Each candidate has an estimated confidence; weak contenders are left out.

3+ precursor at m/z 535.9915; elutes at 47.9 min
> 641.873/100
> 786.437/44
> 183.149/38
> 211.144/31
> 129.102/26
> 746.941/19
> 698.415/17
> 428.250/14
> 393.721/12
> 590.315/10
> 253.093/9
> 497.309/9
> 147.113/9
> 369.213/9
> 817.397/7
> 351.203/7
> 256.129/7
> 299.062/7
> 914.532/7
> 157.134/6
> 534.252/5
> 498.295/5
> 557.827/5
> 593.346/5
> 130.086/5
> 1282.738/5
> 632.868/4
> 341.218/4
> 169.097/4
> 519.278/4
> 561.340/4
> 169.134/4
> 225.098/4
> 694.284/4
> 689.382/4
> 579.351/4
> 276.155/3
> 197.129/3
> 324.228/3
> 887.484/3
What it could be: {"IPLPASLKPVATAAEK": "confident, 99%"}
PTMs: none | Mass error: +1.6 ppm | Explained intensity: 88% | Bonds covered: 13 of 15 | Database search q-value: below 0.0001 | Neutral mass: 1604.953 Da
Peak assignments: [(129.102, "y1-H2O"), (130.086, "y1-NH3"), (147.113, "y1"), (169.097, "int(PA)"), (169.134, "int(PV-CO)"), (183.149, "a2"), (197.129, "int(PV)"), (211.144, "b2"), (256.129, "int(PAS)"), (276.155, "y2"), (324.228, "b3"), (369.213, "int(LPAS)"), (393.721, "y8++"), (428.250, "y13+++"), (497.309, "int(PASLK)"), (498.295, "y15+++"), (519.278, "y5"), (557.827, "y11++"), (561.340, "b6-H2O"), (579.351, "b6"), (590.315, "y6"), (593.346, "y12++"), (632.868, "y13-H2O++"), (641.873, "y13++"), (689.382, "y7"), (698.415, "y14++"), (746.941, "y15++"), (786.437, "y8"), (914.532, "y9"), (1282.738, "y13")]

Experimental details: The study covers Sulfurospirillum multivorans and Sulfurospirillum cavolei NBRC 109482. The sample: material: cells; extract: crude extract, short SDS gel cleanup. The digest was prepared with trypsin. MS2 spectra: HCD, acquired on Orbitrap Fusion.